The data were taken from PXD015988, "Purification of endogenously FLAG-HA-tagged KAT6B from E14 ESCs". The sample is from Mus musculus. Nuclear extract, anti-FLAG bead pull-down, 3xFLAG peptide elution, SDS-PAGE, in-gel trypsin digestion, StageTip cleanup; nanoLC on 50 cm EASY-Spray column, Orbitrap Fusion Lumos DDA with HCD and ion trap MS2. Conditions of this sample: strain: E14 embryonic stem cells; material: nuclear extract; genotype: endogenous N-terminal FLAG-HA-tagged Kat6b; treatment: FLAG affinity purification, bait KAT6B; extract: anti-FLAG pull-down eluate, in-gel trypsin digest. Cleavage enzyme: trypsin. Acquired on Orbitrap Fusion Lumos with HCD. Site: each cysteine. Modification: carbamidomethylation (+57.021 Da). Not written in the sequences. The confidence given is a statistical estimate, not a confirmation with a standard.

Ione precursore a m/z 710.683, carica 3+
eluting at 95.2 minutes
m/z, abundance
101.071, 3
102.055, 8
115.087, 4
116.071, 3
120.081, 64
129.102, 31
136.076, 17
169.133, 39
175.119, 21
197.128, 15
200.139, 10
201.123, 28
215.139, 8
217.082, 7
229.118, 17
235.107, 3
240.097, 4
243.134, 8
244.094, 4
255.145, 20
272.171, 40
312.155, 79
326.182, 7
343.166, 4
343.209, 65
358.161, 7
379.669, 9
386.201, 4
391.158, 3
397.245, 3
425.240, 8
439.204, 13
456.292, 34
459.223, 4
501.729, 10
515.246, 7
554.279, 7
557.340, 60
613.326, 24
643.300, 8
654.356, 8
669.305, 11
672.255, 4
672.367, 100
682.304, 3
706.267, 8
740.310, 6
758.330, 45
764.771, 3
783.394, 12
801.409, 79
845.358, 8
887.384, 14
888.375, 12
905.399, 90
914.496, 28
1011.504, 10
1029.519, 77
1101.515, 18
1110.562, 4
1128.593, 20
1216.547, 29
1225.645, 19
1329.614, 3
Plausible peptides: {"AKGEEQDFPVDLEDTIAPR": "99%"}
Formula: C92H144N24O34; Monoisotopic mass: 2129.0277 Da; Matched intensity: 91%; Cleavages seen: 16 of 18; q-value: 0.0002; Observed mass: 2129.027 Da; Order not fixed by the main ion series: A1-K2, G3-E4
Annotation:
672.367,y6
905.399,b8
312.155,int. PVD
801.409,y7
1029.519,y9
343.209,y3
120.081,b3-H2O²⁺
557.340,y5
758.330,b7
272.171,y2
169.133,int. PV-CO
456.292,y4
1216.547,b11
914.496,y8
201.123,int. DL-CO
613.326,y11²⁺
175.119,y1
255.145,y2-NH3
1128.593,y10
1225.645,y11
1101.515,b10
229.118,int. DL
197.128,int. PV
887.384,b8-H2O
783.394,y7-H2O
888.375,b8-NH3
669.305,int. PVDLED
1011.504,y9-H2O
200.139,b2
501.729,b9²⁺
379.669,b7²⁺
243.134,int. LE
425.240,int. PVDL
654.356,y6-H2O
102.055,immonium E
215.139,int. TI
643.300,b6
515.246,b5
554.279,int. PVDLE
217.082,int. DT
326.182,y3-NH3
358.161,int. DLE
386.201,b4
459.223,int. DFPV
244.094,int. QD
101.071,immonium Q
391.158,int. QDF